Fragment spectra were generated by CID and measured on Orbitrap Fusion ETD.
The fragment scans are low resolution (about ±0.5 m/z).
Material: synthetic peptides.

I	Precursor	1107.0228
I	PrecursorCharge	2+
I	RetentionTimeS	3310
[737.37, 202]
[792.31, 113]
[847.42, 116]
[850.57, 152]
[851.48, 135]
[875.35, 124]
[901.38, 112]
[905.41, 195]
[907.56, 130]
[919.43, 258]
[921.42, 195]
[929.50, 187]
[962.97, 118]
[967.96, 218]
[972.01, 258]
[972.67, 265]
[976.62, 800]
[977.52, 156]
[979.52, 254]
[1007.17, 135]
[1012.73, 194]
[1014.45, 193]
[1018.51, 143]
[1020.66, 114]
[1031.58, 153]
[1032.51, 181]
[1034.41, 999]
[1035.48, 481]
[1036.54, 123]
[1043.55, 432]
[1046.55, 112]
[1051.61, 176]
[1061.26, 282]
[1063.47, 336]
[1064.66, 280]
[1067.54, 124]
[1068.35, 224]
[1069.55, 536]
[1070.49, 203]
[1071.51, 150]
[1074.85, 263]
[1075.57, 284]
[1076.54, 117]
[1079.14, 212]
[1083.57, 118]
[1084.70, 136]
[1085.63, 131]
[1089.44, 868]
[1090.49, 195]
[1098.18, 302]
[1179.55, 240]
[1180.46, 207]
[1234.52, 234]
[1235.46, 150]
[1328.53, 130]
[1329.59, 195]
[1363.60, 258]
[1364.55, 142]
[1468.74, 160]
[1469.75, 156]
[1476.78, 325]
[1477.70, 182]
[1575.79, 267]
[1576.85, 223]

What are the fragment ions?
{"737.37": "y(6)", "850.57": "y(7) +I", "979.52": "y(8) +E", "1179.55": "y(10) +SL", "792.31": "b(6)", "921.42": "b(7) +E", "1034.41": "b(8) +I", "1234.52": "b(10) +SL", "1363.60": "b(11) +E", "1476.78": "b(12) +I", "1575.79": "b(13) +V", "976.62": "b(16) 2+ +DNF", "1069.55": "b(17) 2+ +W", "1098.18": "precursor-H2O 2+", "1035.48": "b(8) 13C", "1180.46": "y(10) 13C", "1235.46": "b(10) 13C", "1364.55": "b(11) 13C", "1477.70": "b(12) 13C", "1576.85": "b(13) 13C"}

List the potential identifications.
KNYEEQEISLEIVDNFWG [99%]